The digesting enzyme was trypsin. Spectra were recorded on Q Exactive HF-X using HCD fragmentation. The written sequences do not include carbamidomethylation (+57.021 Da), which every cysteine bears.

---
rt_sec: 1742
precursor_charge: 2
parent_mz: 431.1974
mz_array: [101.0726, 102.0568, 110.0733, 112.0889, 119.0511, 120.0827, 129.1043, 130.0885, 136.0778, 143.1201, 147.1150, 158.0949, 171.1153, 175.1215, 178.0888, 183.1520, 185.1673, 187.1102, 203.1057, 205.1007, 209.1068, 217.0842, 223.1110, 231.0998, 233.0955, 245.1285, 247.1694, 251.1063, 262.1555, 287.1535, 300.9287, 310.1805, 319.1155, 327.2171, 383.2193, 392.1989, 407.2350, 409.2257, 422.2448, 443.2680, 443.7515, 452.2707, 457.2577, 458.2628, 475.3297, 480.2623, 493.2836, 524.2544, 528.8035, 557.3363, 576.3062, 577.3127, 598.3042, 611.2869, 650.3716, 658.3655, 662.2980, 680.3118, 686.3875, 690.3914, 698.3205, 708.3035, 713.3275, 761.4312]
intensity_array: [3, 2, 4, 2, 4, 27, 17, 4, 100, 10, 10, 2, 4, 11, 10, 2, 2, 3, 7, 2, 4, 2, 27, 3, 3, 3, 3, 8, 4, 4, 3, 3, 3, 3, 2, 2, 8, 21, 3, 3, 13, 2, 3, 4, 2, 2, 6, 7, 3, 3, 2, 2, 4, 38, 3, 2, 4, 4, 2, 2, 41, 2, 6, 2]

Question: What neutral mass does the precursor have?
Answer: 860.380 Da = 2 × (m/z − 1.00728).

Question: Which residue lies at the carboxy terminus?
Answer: Arginine, R.

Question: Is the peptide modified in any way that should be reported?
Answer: Nope.

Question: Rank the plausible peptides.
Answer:
  YSSDFSR [0.99]

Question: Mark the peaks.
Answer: 136.0778 [immonium Y], 698.3205 [y6+], 611.2869 [y5+], 120.0827 [immonium F], 223.1110 [a2+], 409.2257 [y3+], 175.1215 [y1+], 251.1063 [b2+], 524.2544 [y4+], 262.1555 [y2+], 680.3118 [y6-H2O+], 233.0955 [b2-H2O+], 245.1285 [y2-NH3+], 158.0949 [y1-NH3+], 112.0889 [immonium R-NH3], 392.1989 [y3-NH3+]

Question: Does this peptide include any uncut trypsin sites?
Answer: Zero.

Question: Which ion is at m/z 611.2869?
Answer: The peak at m/z 611.2869 comes from y5+, that is, the last 5 residues (SDFSR), charge 1+.

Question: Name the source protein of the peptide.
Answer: Mga helix-turn-helix domain-containing protein (CNY62_07820, A0A1D2LYV6, Brochothrix thermosphacta), residues 293 to 299; the same sequence is also encoded elsewhere (other genes: 1).

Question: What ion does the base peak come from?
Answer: m/z 136.0778 is labelled immonium Y, which refers to the immonium ion of tyrosine.